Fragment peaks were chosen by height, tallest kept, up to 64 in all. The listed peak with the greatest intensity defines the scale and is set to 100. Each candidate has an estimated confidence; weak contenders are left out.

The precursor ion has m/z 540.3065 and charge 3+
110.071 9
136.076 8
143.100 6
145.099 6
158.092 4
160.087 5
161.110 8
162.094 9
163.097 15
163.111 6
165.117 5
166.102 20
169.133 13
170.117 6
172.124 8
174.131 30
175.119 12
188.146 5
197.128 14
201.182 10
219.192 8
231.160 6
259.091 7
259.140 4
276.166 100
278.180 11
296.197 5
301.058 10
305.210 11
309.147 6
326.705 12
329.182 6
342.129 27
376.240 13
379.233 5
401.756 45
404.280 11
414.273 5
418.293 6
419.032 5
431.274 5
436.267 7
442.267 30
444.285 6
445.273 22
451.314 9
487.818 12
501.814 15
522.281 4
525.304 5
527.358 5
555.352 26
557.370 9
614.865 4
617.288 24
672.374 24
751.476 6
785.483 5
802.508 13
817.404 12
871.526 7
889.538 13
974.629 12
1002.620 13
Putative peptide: (itraq8)-RLLDSLPEDTR, probability 0.99
Modifications: an iTRAQ 8-plex tag on the N-terminus
Matched intensity: 50%
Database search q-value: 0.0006
Order not fixed by the main ion series: L2-D4, P7-E8
Peak labels: 158.092 y1-NH3 | 175.119 y1 | 231.160 b1 2+ | 259.140 y2-NH3 | 276.166 y2 | 305.210 cleaved tag | 309.147 y5 2+ | 342.129 int. PED | 401.756 b4 2+ | 436.267 b5-H2O 2+ | 445.273 b5 2+ | 501.814 b6 2+ | 557.370 b2-NH3 | 614.865 b8 2+ | 617.288 y5 | 672.374 b9 2+ | 785.483 b4-NH3 | 802.508 b4 | 817.404 y7 | 871.526 b5-H2O | 889.538 b5 | 974.629 a6 | 1002.620 b6

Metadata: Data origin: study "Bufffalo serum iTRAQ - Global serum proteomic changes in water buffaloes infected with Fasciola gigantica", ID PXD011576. Sampled organism(s): Bos taurus. The study examines how infection with the liver fluke Fasciola gigantica changes the serum proteome of water buffaloes, in search of diagnostic biomarkers. Infected and mock-infected buffaloes were sampled at 3, 42 and 70 days post-infection, and pooled serum samples were compared by iTRAQ 8-plex labelling. Selected proteins were then validated by PRM. Experimental condition: material: serum; extract: abundant protein depletion (ProteoMiner), tryptic peptides. The enzyme used for digestion was trypsin. Fragment spectra were generated by HCD and measured on LTQ Orbitrap.